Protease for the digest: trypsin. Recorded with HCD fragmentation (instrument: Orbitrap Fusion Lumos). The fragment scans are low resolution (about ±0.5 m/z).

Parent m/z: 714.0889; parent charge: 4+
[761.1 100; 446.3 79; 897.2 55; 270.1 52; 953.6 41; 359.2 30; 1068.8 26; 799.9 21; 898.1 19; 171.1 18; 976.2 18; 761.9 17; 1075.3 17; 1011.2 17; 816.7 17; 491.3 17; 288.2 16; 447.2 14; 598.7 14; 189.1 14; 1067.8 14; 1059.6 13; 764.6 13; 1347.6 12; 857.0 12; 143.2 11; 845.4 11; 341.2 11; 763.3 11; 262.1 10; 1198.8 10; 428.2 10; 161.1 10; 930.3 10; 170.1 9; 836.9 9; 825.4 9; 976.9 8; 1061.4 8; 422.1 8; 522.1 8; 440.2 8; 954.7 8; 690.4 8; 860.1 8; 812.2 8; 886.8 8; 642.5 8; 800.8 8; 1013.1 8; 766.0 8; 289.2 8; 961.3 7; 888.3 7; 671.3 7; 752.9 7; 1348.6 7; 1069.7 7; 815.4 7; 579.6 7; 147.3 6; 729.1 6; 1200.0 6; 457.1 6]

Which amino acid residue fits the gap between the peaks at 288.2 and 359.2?
The spacing comes out at 71.0. That corresponds to alanine (A), residue mass 71.0.

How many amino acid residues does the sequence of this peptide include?
Number of residues: 26.

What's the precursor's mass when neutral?
Using (m/z − 1.00728) × 4, the mass is 2852.326 Da.

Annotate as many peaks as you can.
147.3: y1 +K | 446.3: y4 +PTT | 522.1: y9++ | 761.1: y13++ | 825.4: y14++ +Q | 897.2: y16++ +GS | 598.7: y16+++ | 953.6: y17++ +L | 1011.2: y18++ +D | 1198.8: y21++ +NM[Oxidation]N | 189.1: b2 +ST | 288.2: b3 +V | 359.2: b4 +A | 1061.4: b10 | 428.2: y4-H2O | 642.5: y6-H2O | 171.1: b2-H2O | 270.1: b3-H2O | 341.2: b4-H2O | 440.2: b5-H2O | 815.4: b8-H2O | 161.1: a2 | 447.2: y4 isotope

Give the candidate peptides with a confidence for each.
STVAVNM[Oxidation]NDLGSQPHEDREPVDPTTK (99%)

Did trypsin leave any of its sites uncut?
Cleavage was missed after R18, for a total of 1.

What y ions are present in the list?
y1, y4, y9, y13, y14, y16, y17, y18 and y21.

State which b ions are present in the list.
b2, b3, b4 and b10.

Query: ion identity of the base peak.
m/z 761.1 is identified as y13++, representing the last 13 residues (PHEDREPVDPTTK), charge 2+.